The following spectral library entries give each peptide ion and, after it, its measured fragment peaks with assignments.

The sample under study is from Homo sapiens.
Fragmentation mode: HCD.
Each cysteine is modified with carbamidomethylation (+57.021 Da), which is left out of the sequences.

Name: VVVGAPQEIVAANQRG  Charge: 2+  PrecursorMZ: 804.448
1. (1182.622, 100) y11
2. (171.149, 55) a2
3. (199.144, 50) b2
4. (715.385, 46) y7
5. (175.119, 45)
6. (616.317, 40) y6
7. (226.119, 39) internal-PQ
8. (957.512, 38) y9
9. (129.102, 37) internal-VG-CO
10. (327.203, 34) internal-VVGA
11. (355.161, 32) internal-PQE
12. (828.471, 31) y8
13. (228.134, 30) internal-VGA
14. (429.089, 23)
15. (468.246, 16) internal-PQEI
16. (147.113, 16)
17. (115.087, 16)
18. (295.185, 16)
19. (1310.688, 15) y13
20. (136.076, 15)
21. (110.072, 15)
22. (262.151, 14)
23. (299.208, 14)
24. (545.279, 13) y5
25. (143.118, 13)
26. (256.165, 12) internal-VVG
27. (1085.568, 12) y10
28. (893.522, 12)
29. (157.097, 11) internal-VG
30. (130.086, 10)
31. (120.081, 9)
32. (197.165, 9)
33. (159.092, 9)
34. (187.108, 9)
35. (301.114, 8)
36. (355.233, 8) b4
37. (243.134, 8) internal-EI
38. (672.367, 8)
39. (474.243, 7) y4
40. (273.118, 7)
Match probability: 0.99

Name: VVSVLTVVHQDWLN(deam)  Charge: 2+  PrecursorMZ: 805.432
1. (171.149, 100) a2
2. (199.144, 74) b2
3. (268.165, 68) b3-H2O
4. (159.092, 61) Imm-W
5. (1112.536, 49) y9
6. (1177.658, 45) b11
7. (1411.720, 42) y12
8. (813.352, 41) y6
9. (286.176, 39) b3
10. (979.506, 39)
11. (1225.620, 36) y10
12. (367.234, 35) b4-H2O
13. (130.065, 31)
14. (247.129, 25) y2
15. (912.422, 23) y7
16. (1165.597, 22)
17. (1363.736, 20) b12
18. (187.108, 19) internal-VS
19. (866.416, 18)
20. (159.113, 17) internal-VS-CO
21. (680.330, 16)
22. (793.420, 16)
23. (399.260, 16) internal-VSVL
24. (581.367, 15) b6-H2O
25. (1011.490, 15) y8
26. (300.191, 15) internal-SVL
27. (136.076, 13)
28. (482.298, 13)
29. (838.421, 13)
30. (385.244, 13) b4
31. (110.072, 11) Imm-H
32. (1278.677, 11)
33. (339.239, 11)
34. (120.081, 11)
35. (1092.596, 10)
36. (666.299, 10)
37. (1137.605, 10)
38. (357.250, 9) a4
39. (480.221, 9) internal-VHQD
40. (381.151, 9) internal-HQD
Match probability: 0.99

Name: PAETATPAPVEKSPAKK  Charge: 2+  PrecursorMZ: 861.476
1. (844.406, 100)
2. (362.204, 73)
3. (843.422, 68)
4. (1151.680, 63) y11
5. (387.152, 52)
6. (298.140, 33) b3
7. (475.288, 30)
8. (604.331, 25)
9. (983.589, 22) y9
10. (169.098, 21) b2
11. (482.225, 21)
12. (1252.729, 19) y12
13. (399.187, 19) b4
14. (370.125, 17)
15. (470.225, 16) b5
16. (258.109, 16)
17. (553.263, 15) b6-H2O
18. (452.215, 15) b5-H2O
19. (369.140, 15)
20. (500.235, 15)
21. (275.172, 14)
22. (571.272, 13) b6
23. (258.145, 12)
24. (381.177, 12) b4-H2O
25. (455.212, 12)
26. (570.240, 12)
27. (697.317, 12)
28. (483.209, 11)
29. (443.297, 11) y4
30. (129.102, 10) y1-H2O
31. (530.329, 10) y5
32. (569.256, 10)
33. (709.387, 10)
34. (141.103, 10) a2
35. (1323.769, 10) y13
36. (442.229, 9) a5
37. (345.177, 9) internal-EKS
38. (241.082, 9)
39. (587.268, 9)
40. (270.145, 9) a3
Match probability: 0.99

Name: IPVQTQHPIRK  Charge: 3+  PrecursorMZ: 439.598
1. (513.350, 100) y4
2. (169.134, 74) internal-PV-CO
3. (180.102, 71)
4. (617.325, 52)
5. (764.360, 49)
6. (700.362, 40)
7. (495.777, 37) y8-NH3++
8. (553.824, 35) y9++
9. (650.409, 34) y5
10. (197.128, 31) internal-PV
11. (879.518, 30) y7
12. (129.102, 28) y1-H2O
13. (407.226, 26)
14. (495.286, 26) y8-H2O++
15. (602.352, 23) y10++
16. (1007.574, 23) y8
17. (385.255, 23)
18. (504.291, 23) y8++
19. (257.179, 20) y4++
20. (147.113, 20) y1
21. (325.187, 20) internal-PVQ
22. (350.685, 19)
23. (401.903, 19) y10+++
24. (778.468, 17) y6
25. (358.135, 17)
26. (110.071, 16) Imm-H
27. (502.298, 14)
28. (374.239, 14)
29. (130.086, 12) y1-NH3
30. (228.134, 12) internal-VQ
31. (260.197, 12)
32. (244.092, 10)
33. (485.271, 10)
34. (554.264, 9)
35. (426.234, 9) internal-PVQT
36. (618.257, 9)
37. (554.291, 9) internal-PVQTQ
38. (751.420, 8)
39. (489.776, 8)
40. (522.315, 8)
Match probability: 0.99